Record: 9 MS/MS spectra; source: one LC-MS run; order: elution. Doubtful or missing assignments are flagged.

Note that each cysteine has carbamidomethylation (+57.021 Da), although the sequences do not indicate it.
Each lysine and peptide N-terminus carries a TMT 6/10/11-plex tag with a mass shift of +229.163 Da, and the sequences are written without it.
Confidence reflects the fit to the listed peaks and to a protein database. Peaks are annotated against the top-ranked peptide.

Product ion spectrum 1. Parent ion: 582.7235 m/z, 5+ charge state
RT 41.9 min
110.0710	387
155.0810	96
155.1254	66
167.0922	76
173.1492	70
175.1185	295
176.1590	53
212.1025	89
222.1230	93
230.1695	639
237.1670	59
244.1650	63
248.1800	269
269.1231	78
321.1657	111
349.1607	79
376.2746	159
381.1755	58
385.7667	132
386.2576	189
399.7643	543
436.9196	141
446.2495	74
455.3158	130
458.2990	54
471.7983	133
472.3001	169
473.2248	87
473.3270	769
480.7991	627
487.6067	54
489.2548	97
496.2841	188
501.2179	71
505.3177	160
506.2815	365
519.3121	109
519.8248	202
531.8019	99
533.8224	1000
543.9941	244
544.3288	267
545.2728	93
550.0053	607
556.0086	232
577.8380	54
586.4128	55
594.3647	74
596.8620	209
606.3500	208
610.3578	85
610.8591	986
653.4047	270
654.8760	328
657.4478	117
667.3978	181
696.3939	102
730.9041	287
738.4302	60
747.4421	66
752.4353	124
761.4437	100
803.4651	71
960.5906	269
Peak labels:
| m/z | ion |
|---|---|
| 175.1185 | y1 |
| 506.2815 | y4 |
| 960.5906 | y6 |
| 480.7991 | y6++ |
| 577.8380 | y8++ |
| 606.3500 | y9++ |
| 654.8760 | y10++ |
| 436.9196 | y10+++ |
| 399.7643 | b4++ |
| 533.8224 | b8++ |
| 610.8591 | b10++ |
| 667.3978 | b11++ |
| 489.2548 | y4-NH3 |
| 696.3939 | y11-H3PO4++ |
| 752.4353 | b13-H3PO4++ |
| 155.0810 | internal GP |
| 212.1025 | internal PGG |
| 269.1231 | internal PGGG |
| 349.1607 | internal PGGH |
| 455.3158 | internal PK |
| 803.4651 | internal PGGHPK |
| 110.0710 | Imm-H |
| 230.1695 | cleaved tag |
Peptide call: GGPKPGGGPGLST(ph)PGGHPKPPHR (prob. 0.95)
Modifications: phosphorylation on T13; Monoisotopic mass: 2908.5794 Da; Error: +0.6 ppm

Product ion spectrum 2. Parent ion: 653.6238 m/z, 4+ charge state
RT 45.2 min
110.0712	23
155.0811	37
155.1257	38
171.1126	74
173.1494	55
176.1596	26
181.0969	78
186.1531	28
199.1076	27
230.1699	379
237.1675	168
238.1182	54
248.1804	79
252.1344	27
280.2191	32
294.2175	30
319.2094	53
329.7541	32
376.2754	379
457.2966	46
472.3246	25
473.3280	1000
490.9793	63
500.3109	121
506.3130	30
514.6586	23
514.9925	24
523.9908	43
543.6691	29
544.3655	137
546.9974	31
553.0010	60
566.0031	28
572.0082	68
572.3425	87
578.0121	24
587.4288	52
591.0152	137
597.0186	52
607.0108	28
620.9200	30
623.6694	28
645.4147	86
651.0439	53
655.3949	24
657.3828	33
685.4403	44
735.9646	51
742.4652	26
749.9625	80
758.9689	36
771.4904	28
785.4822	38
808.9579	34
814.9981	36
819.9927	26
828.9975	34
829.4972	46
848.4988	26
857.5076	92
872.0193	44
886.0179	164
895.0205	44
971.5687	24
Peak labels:
| m/z | ion |
|---|---|
| 376.2754 | y1 |
| 473.3280 | y2 |
| 237.1675 | y2++ |
| 544.3655 | y3 |
| 645.4147 | y4 |
| 742.4652 | y5 |
| 587.4288 | b1 |
| 294.2175 | b1++ |
| 623.6694 | b11+++ |
| 620.9200 | b5-H3PO4++ |
| 685.4403 | b6-H3PO4++ |
| 749.9625 | b7-H3PO4++ |
| 785.4822 | b8-H3PO4++ |
| 828.9975 | b9-H3PO4++ |
| 857.5076 | b10-H3PO4++ |
| 886.0179 | b11-H3PO4++ |
| 155.0811 | internal GP |
| 171.1126 | internal PT-CO |
| 181.0969 | internal PT-H2O |
| 199.1076 | internal PT |
| 230.1699 | cleaved tag |
| 829.4972 | b9-H3PO4++ iso1 |
Peptide call: KVS(ph)KQEEASGGPTAPK via the M+1 peak (prob. 0.65)

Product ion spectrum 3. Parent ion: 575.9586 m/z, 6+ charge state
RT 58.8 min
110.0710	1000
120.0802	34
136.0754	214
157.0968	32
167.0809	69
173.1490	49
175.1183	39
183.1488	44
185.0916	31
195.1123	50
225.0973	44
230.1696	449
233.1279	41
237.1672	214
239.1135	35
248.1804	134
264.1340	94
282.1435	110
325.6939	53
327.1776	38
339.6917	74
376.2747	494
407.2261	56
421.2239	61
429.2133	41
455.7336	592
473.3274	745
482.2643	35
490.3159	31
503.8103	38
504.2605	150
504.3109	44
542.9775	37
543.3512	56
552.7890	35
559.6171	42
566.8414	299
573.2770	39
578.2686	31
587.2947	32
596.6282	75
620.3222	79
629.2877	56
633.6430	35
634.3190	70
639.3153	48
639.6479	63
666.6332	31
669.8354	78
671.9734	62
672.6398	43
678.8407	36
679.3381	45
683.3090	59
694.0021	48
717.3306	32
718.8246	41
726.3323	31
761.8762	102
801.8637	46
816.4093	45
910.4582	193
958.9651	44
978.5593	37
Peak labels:
| m/z | ion |
|---|---|
| 376.2747 | y1 |
| 473.3274 | y2 |
| 237.1672 | y2++ |
| 339.6917 | b3++ |
| 421.2239 | b4++ |
| 683.3090 | b8++ |
| 718.8246 | b9++ |
| 629.2877 | b13+++ |
| 671.9734 | b14+++ |
| 726.3323 | b15+++ |
| 910.4582 | b5-H3PO4 |
| 455.7336 | b5-H3PO4++ |
| 504.2605 | b6-H3PO4++ |
| 552.7890 | b7-H3PO4++ |
| 634.3190 | b8-H3PO4++ |
| 669.8354 | b9-H3PO4++ |
| 761.8762 | b11-H3PO4++ |
| 801.8637 | b11-H2O++ |
| 157.0968 | internal PS-CO |
| 167.0809 | internal PS-H2O |
| 185.0916 | internal PS |
| 195.1123 | internal PP |
| 225.0973 | internal SH |
| 264.1340 | internal PPS-H2O |
| 282.1435 | internal PPS |
| 429.2133 | internal PPYA |
| 578.2686 | internal PSHQQ |
| 110.0710 | Imm-H |
| 136.0754 | Imm-Y |
| 230.1696 | cleaved tag |
Peptide call: YREYS(ph)PPYAPSHQQYPPSHATPLPK via the M+1 peak (prob. 0.85); else YREYS(ph)PPYAPSHQQ(deam)YPPSHATPLPK (prob. 0.05); else YREYS(ph)PPYAPSHQ(deam)QYPPSHATPLPK (prob. 0.05)
Modifications: phosphorylation on S5; Monoisotopic mass: 3448.7011 Da

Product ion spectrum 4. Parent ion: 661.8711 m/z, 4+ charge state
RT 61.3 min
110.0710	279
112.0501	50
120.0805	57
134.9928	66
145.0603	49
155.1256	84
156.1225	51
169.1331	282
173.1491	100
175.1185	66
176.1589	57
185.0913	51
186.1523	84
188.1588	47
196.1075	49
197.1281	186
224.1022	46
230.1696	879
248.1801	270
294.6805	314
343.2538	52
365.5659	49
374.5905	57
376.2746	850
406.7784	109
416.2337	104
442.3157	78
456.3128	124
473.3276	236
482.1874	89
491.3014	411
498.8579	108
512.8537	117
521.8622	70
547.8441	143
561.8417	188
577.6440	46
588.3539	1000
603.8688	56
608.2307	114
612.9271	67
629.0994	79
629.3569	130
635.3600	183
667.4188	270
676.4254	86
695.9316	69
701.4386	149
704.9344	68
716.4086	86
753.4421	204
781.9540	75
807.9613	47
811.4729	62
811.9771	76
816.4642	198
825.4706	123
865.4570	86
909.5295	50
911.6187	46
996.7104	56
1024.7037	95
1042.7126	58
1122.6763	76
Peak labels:
| m/z | ion |
|---|---|
| 376.2746 | y1 |
| 491.3014 | y2 |
| 588.3539 | y3 |
| 294.6805 | y3++ |
| 701.4386 | y4 |
| 1122.6763 | b5 |
| 561.8417 | b5++ |
| 716.4086 | b8++ |
| 406.7784 | b3-H3PO4++ |
| 911.6187 | b4-H3PO4 |
| 456.3128 | b4-H3PO4++ |
| 1024.7037 | b5-H3PO4 |
| 512.8537 | b5-H3PO4++ |
| 667.4188 | b8-H3PO4++ |
| 695.9316 | b9-H3PO4++ |
| 865.4570 | b12-NH3++ |
| 145.0603 | internal GS |
| 169.1331 | internal PV-CO |
| 185.0913 | internal SP |
| 197.1281 | internal PV |
| 230.1696 | cleaved tag |
Peptide call: KRS(ph)VLPPDGNGSPVLPDK via the M+1 peak (prob. 0.85)
Modifications: phosphorylation on S3; Monoisotopic mass: 2642.4765 Da

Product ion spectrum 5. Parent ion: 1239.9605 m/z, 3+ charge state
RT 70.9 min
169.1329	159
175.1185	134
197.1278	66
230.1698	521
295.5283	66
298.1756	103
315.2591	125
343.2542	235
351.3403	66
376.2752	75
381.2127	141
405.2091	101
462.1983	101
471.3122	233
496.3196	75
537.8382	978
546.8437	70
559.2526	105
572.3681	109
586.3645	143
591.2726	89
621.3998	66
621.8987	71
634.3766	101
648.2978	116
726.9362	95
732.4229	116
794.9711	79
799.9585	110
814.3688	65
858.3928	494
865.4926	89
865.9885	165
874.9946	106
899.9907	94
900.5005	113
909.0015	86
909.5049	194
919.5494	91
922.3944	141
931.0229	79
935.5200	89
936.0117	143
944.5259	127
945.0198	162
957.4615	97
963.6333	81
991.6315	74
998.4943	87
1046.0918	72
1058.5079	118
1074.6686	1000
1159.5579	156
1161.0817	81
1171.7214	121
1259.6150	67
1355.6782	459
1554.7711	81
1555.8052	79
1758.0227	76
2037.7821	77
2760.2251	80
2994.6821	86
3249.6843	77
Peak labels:
| m/z | ion |
|---|---|
| 175.1185 | y1 |
| 405.2091 | y3 |
| 591.2726 | y5 |
| 922.3944 | y8 |
| 343.2542 | b1 |
| 471.3122 | b2 |
| 634.3766 | b3 |
| 991.6315 | b4 |
| 496.3196 | b4++ |
| 858.3928 | y8-CH4SO |
| 957.4615 | y9-CH4SO |
| 1058.5079 | y10-CH4SO |
| 1159.5579 | y11-CH4SO |
| 1355.6782 | y13-CH4SO |
| 1554.7711 | y15-CH4SO |
| 1074.6686 | b5-H3PO4 |
| 537.8382 | b5-H3PO4++ |
| 1171.7214 | b6-H3PO4 |
| 586.3645 | b6-H3PO4++ |
| 726.9362 | b9-H3PO4++ |
| 865.4926 | b11-H3PO4++ |
| 909.0015 | b12-H3PO4++ |
| 944.5259 | b13-H3PO4++ |
| 315.2591 | a1 |
| 963.6333 | a4 |
| 169.1329 | internal PV-CO |
| 197.1278 | internal PV |
| 298.1756 | internal PVT |
| 462.1983 | internal PSYN |
| 559.2526 | internal PPSYN |
| 230.1698 | cleaved tag |
| 865.9885 | b11-H3PO4++ iso1 |
| 909.5049 | b12-H3PO4++ iso1 |
| 945.0198 | b13-H3PO4++ iso1 |
Peptide call: LQYKT(ph)PPPSYNSALAQPVTTVPSM(ox)GETER via the M+1 peak (prob. 0.98)
Modifications: phosphorylation on T5 and oxidation on M24; Monoisotopic mass: 3715.8574 Da

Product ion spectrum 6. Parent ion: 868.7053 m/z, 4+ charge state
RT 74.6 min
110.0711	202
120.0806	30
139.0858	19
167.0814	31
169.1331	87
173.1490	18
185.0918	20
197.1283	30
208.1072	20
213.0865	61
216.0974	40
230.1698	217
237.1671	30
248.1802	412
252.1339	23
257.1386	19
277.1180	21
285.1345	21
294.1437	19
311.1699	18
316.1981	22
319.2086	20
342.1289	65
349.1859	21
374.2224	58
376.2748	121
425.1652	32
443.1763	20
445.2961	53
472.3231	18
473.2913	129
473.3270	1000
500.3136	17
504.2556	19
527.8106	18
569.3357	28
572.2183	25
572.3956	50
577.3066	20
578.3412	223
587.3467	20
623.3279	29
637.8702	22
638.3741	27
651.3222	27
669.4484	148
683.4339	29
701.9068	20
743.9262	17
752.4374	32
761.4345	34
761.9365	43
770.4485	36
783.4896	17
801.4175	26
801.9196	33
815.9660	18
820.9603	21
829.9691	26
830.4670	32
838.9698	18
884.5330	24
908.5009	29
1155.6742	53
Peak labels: none made
Peptide call: unidentified

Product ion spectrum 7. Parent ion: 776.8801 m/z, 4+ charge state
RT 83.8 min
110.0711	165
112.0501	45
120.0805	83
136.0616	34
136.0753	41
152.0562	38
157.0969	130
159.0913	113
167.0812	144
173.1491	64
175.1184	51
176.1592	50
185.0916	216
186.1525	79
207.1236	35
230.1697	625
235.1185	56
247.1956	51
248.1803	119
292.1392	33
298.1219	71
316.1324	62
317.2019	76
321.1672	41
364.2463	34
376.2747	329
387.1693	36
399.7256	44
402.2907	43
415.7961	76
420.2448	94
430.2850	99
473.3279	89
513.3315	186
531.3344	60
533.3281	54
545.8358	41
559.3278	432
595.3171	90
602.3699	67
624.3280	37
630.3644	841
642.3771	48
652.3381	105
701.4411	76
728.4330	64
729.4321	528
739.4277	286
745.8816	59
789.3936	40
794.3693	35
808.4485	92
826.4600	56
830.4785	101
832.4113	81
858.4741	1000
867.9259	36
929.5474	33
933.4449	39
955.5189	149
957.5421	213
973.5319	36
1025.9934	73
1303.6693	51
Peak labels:
| m/z | ion |
|---|---|
| 376.2747 | y1 |
| 595.3171 | y7++ |
| 1303.6693 | y8 |
| 652.3381 | y8++ |
| 110.0711 | Imm-H |
| 120.0805 | Imm-F |
| 159.0913 | Imm-W |
Peptide call: VAS(ph)WDFVEATQRTNCSCLRHK via the M+1 peak (prob. 0.35); else VASWDFVEAT(ph)QRTNCSCLRHK via the M+1 peak (prob. 0.15); else VASWDFVEATQRT(ph)NCSCLRHK via the M+1 peak (prob. 0.10)

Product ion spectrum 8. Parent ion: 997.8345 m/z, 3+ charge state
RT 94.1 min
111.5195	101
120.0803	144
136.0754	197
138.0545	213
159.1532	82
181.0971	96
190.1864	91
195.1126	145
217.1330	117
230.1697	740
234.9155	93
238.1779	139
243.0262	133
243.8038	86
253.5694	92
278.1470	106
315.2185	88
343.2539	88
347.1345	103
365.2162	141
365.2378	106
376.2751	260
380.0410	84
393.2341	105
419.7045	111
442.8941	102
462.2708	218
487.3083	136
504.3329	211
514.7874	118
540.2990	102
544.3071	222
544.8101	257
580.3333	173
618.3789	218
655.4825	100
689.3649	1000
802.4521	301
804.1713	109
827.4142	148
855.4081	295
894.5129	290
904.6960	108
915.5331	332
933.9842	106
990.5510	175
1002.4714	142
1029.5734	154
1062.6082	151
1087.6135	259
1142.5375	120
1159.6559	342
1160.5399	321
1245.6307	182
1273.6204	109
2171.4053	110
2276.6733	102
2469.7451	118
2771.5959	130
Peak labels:
| m/z | ion |
|---|---|
| 376.2751 | y1 |
| 504.3329 | y2 |
| 618.3789 | y3 |
| 990.5510 | y6 |
| 1087.6135 | y7 |
| 544.3071 | y7++ |
| 343.2539 | b1 |
| 487.3083 | b3 |
| 689.3649 | b5 |
| 802.4521 | b6 |
| 915.5331 | b7 |
| 1029.5734 | b8 |
| 120.0803 | Imm-F |
| 136.0754 | Imm-Y |
| 230.1697 | cleaved tag |
| 544.8101 | y7++ iso1 |
Peptide call: LGSSDILNYS(ph)GNLMEPPFQNQK via the M+1 peak (prob. 0.55); else LGSSDILNY(ph)SGNLMEPPFQNQK via the M+1 peak (prob. 0.40)

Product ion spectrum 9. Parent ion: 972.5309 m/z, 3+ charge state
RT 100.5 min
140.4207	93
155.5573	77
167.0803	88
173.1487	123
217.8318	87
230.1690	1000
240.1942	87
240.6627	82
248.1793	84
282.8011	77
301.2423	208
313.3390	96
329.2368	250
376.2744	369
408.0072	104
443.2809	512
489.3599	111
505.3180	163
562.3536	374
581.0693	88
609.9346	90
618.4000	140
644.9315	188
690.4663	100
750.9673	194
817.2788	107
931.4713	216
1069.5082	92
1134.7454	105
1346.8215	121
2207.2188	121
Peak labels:
| m/z | ion |
|---|---|
| 376.2744 | y1 |
| 505.3180 | y2 |
| 618.4000 | y3 |
| 644.9315 | y7++ |
| 750.9673 | y9++ |
| 329.2368 | b1 |
| 443.2809 | b2 |
| 931.4713 | b6 |
| 301.2423 | a1 |
| 562.3536 | a3 |
| 230.1690 | cleaved tag |
Peptide call: VNFPEN(deam)GFLS(ph)PDKLSLLEK (prob. 0.90)
Modifications: deamidation on N6 and phosphorylation on S10; Monoisotopic mass: 2914.5702 Da; Error: +0.2 ppm

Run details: Sample source (organism): Homo sapiens. The digesting enzyme was trypsin. The peptides were measured on Q Exactive.